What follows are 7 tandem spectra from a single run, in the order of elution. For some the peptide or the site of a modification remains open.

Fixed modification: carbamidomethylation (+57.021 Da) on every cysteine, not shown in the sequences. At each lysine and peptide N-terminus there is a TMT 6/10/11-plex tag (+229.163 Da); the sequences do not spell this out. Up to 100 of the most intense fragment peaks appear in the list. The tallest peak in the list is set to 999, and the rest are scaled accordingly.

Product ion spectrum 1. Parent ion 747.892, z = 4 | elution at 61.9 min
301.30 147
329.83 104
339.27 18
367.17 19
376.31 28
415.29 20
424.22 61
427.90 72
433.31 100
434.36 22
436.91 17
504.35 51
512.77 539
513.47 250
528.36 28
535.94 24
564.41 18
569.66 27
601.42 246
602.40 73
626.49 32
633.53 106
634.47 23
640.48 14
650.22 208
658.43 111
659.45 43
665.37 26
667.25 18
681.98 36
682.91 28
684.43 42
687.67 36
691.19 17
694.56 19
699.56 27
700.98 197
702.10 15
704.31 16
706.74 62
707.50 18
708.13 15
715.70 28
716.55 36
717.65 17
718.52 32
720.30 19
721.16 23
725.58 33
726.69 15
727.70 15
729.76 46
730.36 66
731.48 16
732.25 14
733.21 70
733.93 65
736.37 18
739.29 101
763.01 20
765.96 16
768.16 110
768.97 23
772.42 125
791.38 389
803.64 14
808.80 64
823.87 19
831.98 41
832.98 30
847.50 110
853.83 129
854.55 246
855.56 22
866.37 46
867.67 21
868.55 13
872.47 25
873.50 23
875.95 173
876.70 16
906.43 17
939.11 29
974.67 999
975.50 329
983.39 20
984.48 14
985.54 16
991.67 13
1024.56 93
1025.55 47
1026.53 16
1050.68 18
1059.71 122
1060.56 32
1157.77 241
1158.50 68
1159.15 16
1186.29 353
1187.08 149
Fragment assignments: no assignments
Top hit: no confident match
Neutral mass: 2987.539 Da

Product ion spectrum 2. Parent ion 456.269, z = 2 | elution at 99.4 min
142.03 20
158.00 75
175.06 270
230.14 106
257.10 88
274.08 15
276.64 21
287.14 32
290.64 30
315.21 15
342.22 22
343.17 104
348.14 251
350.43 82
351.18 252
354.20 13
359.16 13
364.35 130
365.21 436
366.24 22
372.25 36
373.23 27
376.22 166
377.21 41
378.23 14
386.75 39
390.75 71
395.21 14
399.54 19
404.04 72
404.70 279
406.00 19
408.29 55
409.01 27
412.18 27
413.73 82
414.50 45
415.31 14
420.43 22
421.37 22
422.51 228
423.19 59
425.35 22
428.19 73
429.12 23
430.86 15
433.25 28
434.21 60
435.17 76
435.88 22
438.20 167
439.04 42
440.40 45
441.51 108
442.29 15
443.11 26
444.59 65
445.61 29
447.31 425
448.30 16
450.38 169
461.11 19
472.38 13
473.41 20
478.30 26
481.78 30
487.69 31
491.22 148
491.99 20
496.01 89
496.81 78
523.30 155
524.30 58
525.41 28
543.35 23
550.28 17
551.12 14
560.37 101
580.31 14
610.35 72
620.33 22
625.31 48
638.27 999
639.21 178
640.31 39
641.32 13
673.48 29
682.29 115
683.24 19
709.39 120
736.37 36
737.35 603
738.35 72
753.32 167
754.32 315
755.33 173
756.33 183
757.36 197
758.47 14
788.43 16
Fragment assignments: no assignments
Top hit: none found
Neutral mass: 910.523 Da

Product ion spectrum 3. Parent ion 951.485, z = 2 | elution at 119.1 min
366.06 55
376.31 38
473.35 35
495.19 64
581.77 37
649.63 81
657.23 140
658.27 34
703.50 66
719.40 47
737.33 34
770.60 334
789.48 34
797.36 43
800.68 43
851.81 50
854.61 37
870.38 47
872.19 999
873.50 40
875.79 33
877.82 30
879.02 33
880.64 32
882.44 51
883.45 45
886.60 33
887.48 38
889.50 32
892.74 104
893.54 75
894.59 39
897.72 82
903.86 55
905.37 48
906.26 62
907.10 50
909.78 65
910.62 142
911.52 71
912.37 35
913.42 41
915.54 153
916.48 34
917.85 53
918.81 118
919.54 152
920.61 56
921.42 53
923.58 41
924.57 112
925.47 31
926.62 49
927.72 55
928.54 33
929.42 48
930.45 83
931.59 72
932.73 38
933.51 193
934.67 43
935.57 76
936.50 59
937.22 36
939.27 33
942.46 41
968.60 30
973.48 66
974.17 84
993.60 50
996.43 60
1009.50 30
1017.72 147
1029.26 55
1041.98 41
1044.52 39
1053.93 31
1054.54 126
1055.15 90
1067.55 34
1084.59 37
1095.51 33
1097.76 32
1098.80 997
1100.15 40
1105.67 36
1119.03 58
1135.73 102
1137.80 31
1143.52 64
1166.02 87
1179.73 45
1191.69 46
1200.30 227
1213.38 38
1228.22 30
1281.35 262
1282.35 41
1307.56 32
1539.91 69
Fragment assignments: no assignments
Top hit: not identified
Neutral mass: 1900.955 Da

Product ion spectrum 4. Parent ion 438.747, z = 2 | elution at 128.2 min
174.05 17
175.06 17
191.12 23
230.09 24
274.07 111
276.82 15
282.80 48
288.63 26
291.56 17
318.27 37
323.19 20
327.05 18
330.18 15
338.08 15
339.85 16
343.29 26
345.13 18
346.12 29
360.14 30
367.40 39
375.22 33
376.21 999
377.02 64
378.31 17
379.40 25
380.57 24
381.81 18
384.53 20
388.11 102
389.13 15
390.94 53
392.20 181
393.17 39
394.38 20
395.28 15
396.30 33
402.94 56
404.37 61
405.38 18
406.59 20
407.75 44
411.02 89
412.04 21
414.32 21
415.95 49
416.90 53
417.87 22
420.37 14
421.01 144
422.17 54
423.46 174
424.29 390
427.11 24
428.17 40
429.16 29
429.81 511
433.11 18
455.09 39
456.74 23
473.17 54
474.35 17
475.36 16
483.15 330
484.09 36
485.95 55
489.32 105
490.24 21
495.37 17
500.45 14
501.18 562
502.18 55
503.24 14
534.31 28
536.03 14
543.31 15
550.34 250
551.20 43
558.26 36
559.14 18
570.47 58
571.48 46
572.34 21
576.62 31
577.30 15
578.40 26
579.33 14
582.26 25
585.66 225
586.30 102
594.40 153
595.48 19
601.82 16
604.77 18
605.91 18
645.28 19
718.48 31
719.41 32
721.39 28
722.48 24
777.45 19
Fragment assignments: no assignments
Top hit: unassigned
Neutral mass: 875.479 Da

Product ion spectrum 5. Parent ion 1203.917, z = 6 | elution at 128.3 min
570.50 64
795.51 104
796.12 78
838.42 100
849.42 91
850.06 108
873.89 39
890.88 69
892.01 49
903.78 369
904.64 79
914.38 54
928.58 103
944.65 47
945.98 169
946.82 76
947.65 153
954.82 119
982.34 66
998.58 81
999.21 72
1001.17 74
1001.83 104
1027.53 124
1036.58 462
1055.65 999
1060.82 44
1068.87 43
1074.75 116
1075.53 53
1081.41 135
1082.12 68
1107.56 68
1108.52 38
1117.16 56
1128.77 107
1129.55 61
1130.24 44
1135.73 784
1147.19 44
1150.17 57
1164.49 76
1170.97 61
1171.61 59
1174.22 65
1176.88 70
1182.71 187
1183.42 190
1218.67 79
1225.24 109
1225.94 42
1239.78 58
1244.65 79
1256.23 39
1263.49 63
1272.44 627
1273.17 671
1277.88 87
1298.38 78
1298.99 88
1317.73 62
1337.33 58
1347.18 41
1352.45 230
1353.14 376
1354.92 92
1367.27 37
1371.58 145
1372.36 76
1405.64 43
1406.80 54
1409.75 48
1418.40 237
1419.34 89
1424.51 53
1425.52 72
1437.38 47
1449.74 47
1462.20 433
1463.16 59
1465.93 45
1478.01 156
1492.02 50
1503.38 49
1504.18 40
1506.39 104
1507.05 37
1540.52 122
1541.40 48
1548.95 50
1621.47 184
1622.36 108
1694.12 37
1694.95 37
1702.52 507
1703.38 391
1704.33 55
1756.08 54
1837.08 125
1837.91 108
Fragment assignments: no assignments
Top hit: no confident match
Neutral mass: 7217.458 Da

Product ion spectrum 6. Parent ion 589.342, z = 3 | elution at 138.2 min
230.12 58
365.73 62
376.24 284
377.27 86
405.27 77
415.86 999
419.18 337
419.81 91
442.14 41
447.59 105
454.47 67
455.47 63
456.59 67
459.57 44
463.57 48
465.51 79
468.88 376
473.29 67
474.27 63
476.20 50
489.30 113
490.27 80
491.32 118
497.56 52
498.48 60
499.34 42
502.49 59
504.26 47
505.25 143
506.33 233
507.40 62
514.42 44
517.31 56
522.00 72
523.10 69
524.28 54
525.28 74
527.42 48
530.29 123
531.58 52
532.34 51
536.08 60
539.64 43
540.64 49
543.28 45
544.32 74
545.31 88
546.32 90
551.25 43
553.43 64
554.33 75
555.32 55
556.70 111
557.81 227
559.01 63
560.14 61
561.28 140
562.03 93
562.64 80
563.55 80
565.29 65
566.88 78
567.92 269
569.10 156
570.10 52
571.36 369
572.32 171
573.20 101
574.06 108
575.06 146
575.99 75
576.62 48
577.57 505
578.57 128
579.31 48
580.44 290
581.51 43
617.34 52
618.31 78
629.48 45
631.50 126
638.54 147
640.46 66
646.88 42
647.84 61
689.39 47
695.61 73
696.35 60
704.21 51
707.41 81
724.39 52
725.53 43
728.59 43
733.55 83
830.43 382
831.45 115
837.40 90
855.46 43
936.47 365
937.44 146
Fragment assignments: 376.24 -> y1 +K, 505.25 -> y2 +E, 618.31 -> y3 +I, 733.55 -> y4 +D, 830.43 -> y5 +P, 415.86 -> y5++, 724.39 -> b4, 837.40 -> b5 +I, 419.18 -> b5++, 936.47 -> b6 +V, 468.88 -> b6++, 575.06 -> b8++ +PD, 631.50 -> b9++ +I, 377.27 -> y1 isotope, 831.45 -> y5 isotope, 937.44 -> b6 isotope
Top hit: HIDEIVPDIEK (high, 85%)
Formula: C74[13C]8H134N16[15N]2O24
Monoisotopic mass: 1765.0027 Da
Share of listed intensity explained: 34%
Source protein: Interferon-induced very large GTPase 1 (Gvin1, Q80SU7)
Neutral mass: 1765.004 Da

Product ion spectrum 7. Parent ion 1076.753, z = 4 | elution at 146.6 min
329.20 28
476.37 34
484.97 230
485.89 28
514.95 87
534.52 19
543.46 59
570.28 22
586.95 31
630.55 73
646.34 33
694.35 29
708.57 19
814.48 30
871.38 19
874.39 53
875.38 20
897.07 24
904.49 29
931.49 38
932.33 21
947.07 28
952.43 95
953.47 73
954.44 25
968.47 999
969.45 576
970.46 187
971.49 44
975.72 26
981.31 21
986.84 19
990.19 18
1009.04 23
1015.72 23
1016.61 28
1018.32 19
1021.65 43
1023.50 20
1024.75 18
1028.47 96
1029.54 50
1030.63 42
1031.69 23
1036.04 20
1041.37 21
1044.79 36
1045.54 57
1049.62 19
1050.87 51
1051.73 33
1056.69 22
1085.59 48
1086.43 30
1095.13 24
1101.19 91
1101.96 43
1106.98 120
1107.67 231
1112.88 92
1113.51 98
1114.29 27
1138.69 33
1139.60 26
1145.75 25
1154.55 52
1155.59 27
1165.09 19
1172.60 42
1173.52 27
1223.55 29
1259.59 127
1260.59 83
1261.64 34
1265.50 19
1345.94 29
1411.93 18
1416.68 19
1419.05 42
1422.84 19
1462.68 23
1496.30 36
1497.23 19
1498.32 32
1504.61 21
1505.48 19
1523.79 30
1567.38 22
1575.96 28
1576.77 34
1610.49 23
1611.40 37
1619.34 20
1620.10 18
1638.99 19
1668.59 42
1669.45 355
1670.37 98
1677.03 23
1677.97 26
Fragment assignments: no assignments
Top hit: no confident match
Neutral mass: 4302.983 Da

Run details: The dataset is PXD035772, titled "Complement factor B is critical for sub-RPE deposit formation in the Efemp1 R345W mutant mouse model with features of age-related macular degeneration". organism=Mus musculus. The study tests whether alternative complement pathway factor B (Cfb) is needed for sub-RPE deposit formation in Efemp1 R345W knock-in mice, a model with features of age-related macular degeneration. Eye proteomes from aged mice of different genotypes were compared by TMT11 multiplexed quantitative proteomics. All runs are fractions of one pooled labelled sample. Peptides were generated by digestion with trypsin. Fragmentation: CID; instrument: Orbitrap Fusion Lumos. Low-resolution MS/MS; allow 0.5 m/z on fragment masses.